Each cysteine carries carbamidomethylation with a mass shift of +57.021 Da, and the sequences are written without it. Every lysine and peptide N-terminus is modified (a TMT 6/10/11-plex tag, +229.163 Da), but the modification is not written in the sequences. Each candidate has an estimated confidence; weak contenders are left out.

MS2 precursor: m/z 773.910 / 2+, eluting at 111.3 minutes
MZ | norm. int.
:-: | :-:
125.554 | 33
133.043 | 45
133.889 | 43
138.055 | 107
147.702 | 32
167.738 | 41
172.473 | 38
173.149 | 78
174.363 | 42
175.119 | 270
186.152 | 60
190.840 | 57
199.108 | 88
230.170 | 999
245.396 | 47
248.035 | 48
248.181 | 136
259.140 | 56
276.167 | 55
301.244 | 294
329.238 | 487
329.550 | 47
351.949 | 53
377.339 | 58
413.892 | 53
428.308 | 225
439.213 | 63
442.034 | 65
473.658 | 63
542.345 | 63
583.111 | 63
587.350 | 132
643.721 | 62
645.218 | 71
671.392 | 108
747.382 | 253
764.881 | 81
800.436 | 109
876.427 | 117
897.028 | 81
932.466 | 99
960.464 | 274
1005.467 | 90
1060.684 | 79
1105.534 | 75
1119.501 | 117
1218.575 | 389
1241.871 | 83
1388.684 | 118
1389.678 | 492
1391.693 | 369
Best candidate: VVNEECPTITR 99%
PTMs: only the fixed ones | Molecular formula: C62[13C]4H112N17[15N]O22S | Calculated monoisotopic mass: 1545.8024 Da | From protein: Adipocyte enhancer-binding protein 1 (AEBP1, Q8IUX7) | Protein positions: 576-586 | Species: Homo sapiens | Residues the ladder does not order: P7-I9
Explained peaks: 175.119: y1, 276.167: y2, 587.350: y5, 747.382: y6, 876.427: y7, 1005.467: y8, 1119.501: y9, 1218.575: y10, 329.238: b1, 428.308: b2, 542.345: b3, 671.392: b4, 800.436: b5, 960.464: b6, 259.140: y2-17, 301.244: a1, 932.466: a6, 199.108: internal PT, 133.043: immonium C(cam), 230.170: intact tag

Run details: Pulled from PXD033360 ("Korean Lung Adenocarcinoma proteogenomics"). The origin of the sample is Homo sapiens. Sample details: material: lung tissue; clinical group: never-smoker lung adenocarcinoma without EGFR or ALK alteration; extract: tryptic peptides, high-pH reversed-phase fraction, global proteome; fraction: 24. Enzyme used for proteolysis: trypsin. Acquisition details: instrument Q Exactive, fragmentation HCD.